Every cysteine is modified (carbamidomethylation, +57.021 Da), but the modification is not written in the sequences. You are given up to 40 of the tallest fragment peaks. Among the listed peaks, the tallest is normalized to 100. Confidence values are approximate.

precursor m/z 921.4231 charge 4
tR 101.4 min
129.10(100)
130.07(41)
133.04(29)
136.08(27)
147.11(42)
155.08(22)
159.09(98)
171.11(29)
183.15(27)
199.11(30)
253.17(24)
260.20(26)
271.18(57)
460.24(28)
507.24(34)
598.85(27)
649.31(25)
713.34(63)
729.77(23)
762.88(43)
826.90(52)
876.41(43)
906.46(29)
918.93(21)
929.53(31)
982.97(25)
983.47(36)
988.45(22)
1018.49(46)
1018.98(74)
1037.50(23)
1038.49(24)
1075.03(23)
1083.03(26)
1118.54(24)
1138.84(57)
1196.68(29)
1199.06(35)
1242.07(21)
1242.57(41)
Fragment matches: 147.11: y1+ +K; 906.46: y8+; 1037.50: y9+ +M; 982.97: y16++; 1018.49: y17++ +A; 1075.03: y18++ +L; 1118.54: y19++ +S; 1242.07: y21++ +SC; 271.18: b2+ +(+43.01)-KV; 129.10: y1-H2O+; 253.17: b2-H2O+; 133.04: immonium C(cam); 136.08: immonium Y; 159.09: immonium W; 983.47: y16++ 13C; 1018.98: y17++ 13C; 1242.57: y21++ 13C
Top candidate: (+43.01)-KVPTSNTEGGWSCSLAEYIRHNDMPIYEAADK [20%]; K(+43.01)VPTSNTEGGWSCSLAEYIRHNDMPIYEAADK [20%]
Neutral mass: 3681.663 Da

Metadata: Digested with trypsin. The instrument was Orbitrap Exploris 480, and the fragmentation method was HCD.